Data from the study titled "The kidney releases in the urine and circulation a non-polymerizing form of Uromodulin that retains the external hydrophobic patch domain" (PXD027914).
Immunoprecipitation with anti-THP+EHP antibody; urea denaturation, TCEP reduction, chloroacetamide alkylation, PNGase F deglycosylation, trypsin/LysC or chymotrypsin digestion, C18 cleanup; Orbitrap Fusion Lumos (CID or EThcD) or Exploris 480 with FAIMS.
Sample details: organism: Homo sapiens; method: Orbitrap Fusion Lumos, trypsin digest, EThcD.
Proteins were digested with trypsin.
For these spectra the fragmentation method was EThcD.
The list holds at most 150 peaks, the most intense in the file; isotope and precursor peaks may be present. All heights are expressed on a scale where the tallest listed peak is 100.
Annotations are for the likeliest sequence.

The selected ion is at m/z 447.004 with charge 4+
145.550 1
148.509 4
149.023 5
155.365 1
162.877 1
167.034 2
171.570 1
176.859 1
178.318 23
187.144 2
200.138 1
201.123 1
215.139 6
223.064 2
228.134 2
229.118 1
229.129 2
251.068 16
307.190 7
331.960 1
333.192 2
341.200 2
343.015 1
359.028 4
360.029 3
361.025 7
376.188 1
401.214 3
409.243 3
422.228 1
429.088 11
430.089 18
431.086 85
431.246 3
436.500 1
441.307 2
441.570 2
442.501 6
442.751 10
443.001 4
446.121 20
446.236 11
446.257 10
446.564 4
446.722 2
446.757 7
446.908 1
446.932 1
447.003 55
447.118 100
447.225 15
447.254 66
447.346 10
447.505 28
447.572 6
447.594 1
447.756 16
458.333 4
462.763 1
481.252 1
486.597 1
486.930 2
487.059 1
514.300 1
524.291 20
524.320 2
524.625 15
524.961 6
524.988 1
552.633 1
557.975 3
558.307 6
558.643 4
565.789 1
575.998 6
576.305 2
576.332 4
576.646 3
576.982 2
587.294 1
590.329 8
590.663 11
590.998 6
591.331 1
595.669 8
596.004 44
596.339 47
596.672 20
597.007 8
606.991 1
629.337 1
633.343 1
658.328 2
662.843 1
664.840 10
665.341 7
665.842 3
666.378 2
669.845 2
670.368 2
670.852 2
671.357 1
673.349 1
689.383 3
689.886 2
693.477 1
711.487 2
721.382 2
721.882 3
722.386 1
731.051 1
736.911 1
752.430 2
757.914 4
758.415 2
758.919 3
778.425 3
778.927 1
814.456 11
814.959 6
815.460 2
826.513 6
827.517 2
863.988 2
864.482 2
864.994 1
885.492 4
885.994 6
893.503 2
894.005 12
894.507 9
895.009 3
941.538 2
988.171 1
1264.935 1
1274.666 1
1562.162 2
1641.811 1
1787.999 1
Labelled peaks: 447.254 is parent^4+ 13C | 447.003 is parent^4+ | 447.505 is parent^4+ 13C2 | 524.291 is y12^3+ | 447.756 is parent^4+ 13C3 | 524.625 is y12^3+ 13C | 814.456 is c13^2+ | 664.840 is z10^2+ | 442.751 is parent-NH3^4+ | 595.669 is parent^3+ | 665.341 is z10^2+ 13C | 814.959 is c13^2+ 13C | 524.961 is y12^3+ 13C2 | 442.501 is parent-H2O^4+ | 215.139 is b2 | 826.513 is c7 | 443.001 is parent-NH3^4+ 13C | 757.914 is c12^2+ | 458.333 is c4 | 665.842 is z10^2+ 13C2 | 689.383 is c11^2+ | 431.246 is y6^2+ | 409.243 is z3 | 758.919 is c12^2+ 13C2 | 557.975 is y13^3+ | 721.882 is z11^2+ 13C | 721.382 is z11^2+ | 689.886 is c11^2+ 13C | 827.517 is c7 13C | 441.307 is b4 | 187.144 is a2 | 711.487 is c6 | 758.415 is c12^2+ 13C | 815.460 is c13^2+ 13C2 | 941.538 is c8 | 722.386 is z11^2+ 13C2 | 552.633 is z13^3+ | 462.763 is b8^2+ | 422.228 is c10^3+ | 486.597 is y11^3+ | 481.252 is z11^3+
Candidate: LTLLRPDDWHIHLR
Confidence: very high
PTMs: none | Calculated monoisotopic mass: 1783.9846 Da | Cleavages seen: 11 of 13 | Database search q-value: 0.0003 | Neutral mass: 1783.987 Da